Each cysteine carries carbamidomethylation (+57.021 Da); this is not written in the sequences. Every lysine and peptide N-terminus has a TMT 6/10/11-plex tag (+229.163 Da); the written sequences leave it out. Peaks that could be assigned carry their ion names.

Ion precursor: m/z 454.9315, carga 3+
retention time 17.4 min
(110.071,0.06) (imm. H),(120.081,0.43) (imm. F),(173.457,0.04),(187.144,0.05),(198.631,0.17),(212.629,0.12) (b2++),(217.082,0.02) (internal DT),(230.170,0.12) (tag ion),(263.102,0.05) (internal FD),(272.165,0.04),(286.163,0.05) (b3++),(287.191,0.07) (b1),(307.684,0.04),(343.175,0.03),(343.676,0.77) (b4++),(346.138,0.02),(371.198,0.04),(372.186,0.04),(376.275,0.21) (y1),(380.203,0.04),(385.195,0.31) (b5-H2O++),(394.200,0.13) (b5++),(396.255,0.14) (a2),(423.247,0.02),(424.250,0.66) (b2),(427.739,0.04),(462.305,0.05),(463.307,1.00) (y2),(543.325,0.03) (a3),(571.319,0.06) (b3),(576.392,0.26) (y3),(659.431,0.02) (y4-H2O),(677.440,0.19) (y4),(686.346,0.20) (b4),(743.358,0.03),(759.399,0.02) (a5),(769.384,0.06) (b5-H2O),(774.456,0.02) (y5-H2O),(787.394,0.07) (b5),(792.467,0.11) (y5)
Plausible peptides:
1. GHFDTLSK [very high, 99%]
Chemical formula: C56[13C]8H101N13[15N]2O17
Precursor mass error: +1.3 ppm
Measured neutral mass: 1361.773 Da
Order not fixed by the main ion series: none

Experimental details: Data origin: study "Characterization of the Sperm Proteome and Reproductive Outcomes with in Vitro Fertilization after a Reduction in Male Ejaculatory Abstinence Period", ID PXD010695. The specimen is from Homo sapiens. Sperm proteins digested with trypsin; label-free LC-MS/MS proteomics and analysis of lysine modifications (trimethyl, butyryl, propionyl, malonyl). The sample: material: sperm from semen; clinical group: normal. Cleavage enzyme: trypsin. The measurements used Orbitrap Fusion as the mass spectrometer and HCD for fragmentation.